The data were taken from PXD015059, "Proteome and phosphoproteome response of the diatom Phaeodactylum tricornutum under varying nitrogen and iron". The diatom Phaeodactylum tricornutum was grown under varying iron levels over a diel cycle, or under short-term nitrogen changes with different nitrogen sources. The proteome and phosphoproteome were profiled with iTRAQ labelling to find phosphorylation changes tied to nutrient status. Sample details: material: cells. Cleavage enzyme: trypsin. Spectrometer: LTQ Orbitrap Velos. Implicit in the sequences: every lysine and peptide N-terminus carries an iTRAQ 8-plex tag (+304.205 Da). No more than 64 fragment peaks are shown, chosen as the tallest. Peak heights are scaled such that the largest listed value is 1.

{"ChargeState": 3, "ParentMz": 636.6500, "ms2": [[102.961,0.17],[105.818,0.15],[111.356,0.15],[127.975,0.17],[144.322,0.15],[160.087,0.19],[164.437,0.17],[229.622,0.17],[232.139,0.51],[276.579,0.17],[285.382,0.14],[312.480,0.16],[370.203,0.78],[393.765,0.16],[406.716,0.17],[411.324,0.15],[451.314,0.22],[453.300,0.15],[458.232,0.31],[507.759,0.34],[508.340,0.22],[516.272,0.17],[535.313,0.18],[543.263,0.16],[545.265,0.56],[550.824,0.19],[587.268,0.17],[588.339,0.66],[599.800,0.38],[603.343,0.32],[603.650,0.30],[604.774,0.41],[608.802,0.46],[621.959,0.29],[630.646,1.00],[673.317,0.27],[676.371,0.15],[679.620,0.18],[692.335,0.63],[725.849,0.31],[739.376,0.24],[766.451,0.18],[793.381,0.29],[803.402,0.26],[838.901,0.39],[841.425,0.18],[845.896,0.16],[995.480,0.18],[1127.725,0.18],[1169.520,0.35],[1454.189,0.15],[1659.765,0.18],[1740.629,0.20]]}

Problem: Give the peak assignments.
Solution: y2 232.139 | y4 458.232 | y4++ 229.622 | y5 545.265 | y6 692.335 | y7 793.381 | y9 995.480 | y11 1169.520 | b3++ 370.203 | b6++ 507.759 | b8++ 608.802 | b10++ 725.849 | b12++ 838.901 | b8-H2O++ 599.800 | b12-NH3 1659.765 | precursor-H2O+++ 630.646

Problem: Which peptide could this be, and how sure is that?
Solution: RYDSSTTTFSPEGR - 99%

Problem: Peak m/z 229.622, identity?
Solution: m/z 229.622 is due to y4++, that is, the last 4 residues (PEGR), charge 2+.